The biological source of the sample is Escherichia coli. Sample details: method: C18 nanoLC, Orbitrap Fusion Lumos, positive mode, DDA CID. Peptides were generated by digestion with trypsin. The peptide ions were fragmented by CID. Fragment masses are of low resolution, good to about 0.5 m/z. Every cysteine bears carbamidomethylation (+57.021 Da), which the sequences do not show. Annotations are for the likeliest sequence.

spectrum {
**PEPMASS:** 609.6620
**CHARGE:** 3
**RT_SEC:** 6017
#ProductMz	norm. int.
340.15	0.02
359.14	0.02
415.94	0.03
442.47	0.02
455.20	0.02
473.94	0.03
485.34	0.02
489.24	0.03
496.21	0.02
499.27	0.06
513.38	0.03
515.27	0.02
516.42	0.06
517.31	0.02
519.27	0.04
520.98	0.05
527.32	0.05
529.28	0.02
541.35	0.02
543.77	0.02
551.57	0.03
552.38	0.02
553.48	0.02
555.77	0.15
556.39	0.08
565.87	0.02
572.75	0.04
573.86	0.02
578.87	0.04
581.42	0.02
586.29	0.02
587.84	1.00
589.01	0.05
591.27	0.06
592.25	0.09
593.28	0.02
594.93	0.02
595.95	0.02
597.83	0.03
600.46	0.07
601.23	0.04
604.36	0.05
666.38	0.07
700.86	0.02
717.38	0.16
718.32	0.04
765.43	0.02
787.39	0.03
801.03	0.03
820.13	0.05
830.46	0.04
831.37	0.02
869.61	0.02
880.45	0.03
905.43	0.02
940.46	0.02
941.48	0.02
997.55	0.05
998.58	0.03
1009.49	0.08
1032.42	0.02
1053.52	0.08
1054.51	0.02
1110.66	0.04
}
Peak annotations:
- 489.24: y_4
- 499.27: b_9++
- 520.98: y_9++
- 555.77: b_10++
- 556.39: b_5
- 586.29: y_5-H2O
- 592.25: y_10-H2O++
- 604.36: y_5
- 717.38: y_6
- 718.32: y_6 isotope
- 787.39: b_7
- 801.03: y_14++
- 820.13: b_14++
- 830.46: y_7
- 831.37: y_7 isotope
- 869.61: b_15++
- 997.55: b_9
- 998.58: b_9 isotope
- 1110.66: b_10
Proposed sequence: LLLSEACPLILDYHVA (99%)
Mods: only the fixed ones | Theoretical neutral mass: 1825.9648 Da | Backbone bonds with an ion: 9 of 15 | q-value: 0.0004 | From protein: Adenylosuccinate synthetase (purA, P0A7D6) | Protein positions: 98-113 | Measured neutral mass: 1825.964 Da | Specificity: one end was not made by the enzyme | Order taken from the database: L3-E5, A6-C7, P8-L9, Y13-H14